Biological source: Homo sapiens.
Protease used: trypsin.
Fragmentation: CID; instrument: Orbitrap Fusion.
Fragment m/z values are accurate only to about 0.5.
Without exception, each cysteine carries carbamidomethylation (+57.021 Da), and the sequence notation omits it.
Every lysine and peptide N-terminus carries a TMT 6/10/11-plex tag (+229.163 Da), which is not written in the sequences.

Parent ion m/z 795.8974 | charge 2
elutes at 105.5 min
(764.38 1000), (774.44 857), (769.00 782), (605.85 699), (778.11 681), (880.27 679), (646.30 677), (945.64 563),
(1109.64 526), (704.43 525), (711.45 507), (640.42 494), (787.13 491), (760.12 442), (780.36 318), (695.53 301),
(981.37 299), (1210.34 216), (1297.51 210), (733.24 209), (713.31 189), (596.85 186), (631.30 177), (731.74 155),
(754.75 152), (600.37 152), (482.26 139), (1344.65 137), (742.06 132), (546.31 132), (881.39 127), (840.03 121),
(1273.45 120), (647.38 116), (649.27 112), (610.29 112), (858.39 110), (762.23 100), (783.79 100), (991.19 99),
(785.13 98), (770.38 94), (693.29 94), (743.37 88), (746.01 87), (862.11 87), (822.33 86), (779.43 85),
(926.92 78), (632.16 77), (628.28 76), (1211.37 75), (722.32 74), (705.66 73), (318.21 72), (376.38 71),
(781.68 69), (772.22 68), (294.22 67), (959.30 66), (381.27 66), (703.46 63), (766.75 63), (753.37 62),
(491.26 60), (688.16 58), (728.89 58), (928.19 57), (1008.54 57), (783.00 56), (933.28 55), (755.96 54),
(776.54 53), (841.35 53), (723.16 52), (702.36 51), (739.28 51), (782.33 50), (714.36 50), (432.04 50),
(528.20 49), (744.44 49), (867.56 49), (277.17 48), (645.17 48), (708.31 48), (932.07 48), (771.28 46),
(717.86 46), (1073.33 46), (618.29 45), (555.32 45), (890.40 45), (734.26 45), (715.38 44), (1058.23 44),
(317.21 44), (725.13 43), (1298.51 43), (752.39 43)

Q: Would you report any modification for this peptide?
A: No modifications to list.

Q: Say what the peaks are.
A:
* 482.26 = y4
* 610.29 = y5
* 711.45 = y6
* 858.39 = y7
* 945.64 = y8
* 317.21 = b1
* 432.04 = b2
* 646.30 = b4
* 733.24 = b5
* 880.27 = b6
* 981.37 = b7
* 1109.64 = b8
* 1210.34 = b9
* 1297.51 = b10
* 693.29 = y6-H2O
* 841.35 = y7-NH3
* 928.19 = y8-NH3
* 628.28 = b4-H2O
* 618.29 = a4
* 787.13 = parent-H2O^2
* 647.38 = b4+i
* 734.26 = b5+i
* 881.39 = b6+i
* 1211.37 = b9+i
* 1298.51 = b10+i

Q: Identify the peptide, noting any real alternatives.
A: SDTISFTQTSQF, 0.99

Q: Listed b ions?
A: b1, b2, b4, b5, b6, b7, b8, b9 and b10.

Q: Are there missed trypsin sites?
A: Count: 0.